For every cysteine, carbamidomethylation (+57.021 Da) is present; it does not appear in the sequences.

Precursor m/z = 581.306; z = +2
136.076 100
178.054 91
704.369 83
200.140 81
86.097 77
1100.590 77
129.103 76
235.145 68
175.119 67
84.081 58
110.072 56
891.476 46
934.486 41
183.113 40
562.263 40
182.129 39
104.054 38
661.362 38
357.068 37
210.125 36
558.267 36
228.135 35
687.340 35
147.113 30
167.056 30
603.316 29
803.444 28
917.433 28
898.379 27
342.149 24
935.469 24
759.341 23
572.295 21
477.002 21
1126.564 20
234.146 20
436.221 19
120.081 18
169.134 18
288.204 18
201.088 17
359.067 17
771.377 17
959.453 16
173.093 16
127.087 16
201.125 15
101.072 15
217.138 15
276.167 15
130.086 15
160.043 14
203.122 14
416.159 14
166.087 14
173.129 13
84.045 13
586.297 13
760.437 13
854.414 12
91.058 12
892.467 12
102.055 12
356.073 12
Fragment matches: y1 = 175.119, y5 = 603.316, y6 = 704.369, y7 = 803.444, y8 = 934.486, b2 = 228.135, y5-NH3 = 586.297, y6-NH3 = 687.340, y8-NH3 = 917.433, b2-H2O = 210.125, b3-NH3 = 342.149, a1 = 101.072, a2 = 200.140, p-H2O^2 = 572.295, E-H2O immonium = 84.045, E immonium = 102.055, M immonium = 104.054
Candidate: QVMVTGK[+43.0058]AER
Certainty: 85%
Alternatives: another sequence or form (confidence 15%)
Molecular formula: C47H84N16O16S; Calculated mass: 1160.5972 Da; Intensity explained: 29%; Source protein: Pyridoxine/pyridoxamine 5'-phosphate oxidase (pdxH, A0A156TSK2); Taxon: Enterobacter cloacae

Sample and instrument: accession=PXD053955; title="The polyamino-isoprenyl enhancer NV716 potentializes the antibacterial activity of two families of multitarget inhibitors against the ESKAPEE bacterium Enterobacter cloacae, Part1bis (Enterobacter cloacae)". Sample source (organism): Enterobacter cloacae. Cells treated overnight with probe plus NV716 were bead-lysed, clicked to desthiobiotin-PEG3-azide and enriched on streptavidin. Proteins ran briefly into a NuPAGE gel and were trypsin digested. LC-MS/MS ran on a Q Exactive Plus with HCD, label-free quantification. Sample details: strain: ATCC 23355; material: cell lysate; extract: streptavidin enrichment of click-labelled proteins. Protease: trypsin. Measurements were performed with Q Exactive Plus as the instrument. The peak lists were processed by MaxQuant, which moves fragments of known charge to their 1+ m/z.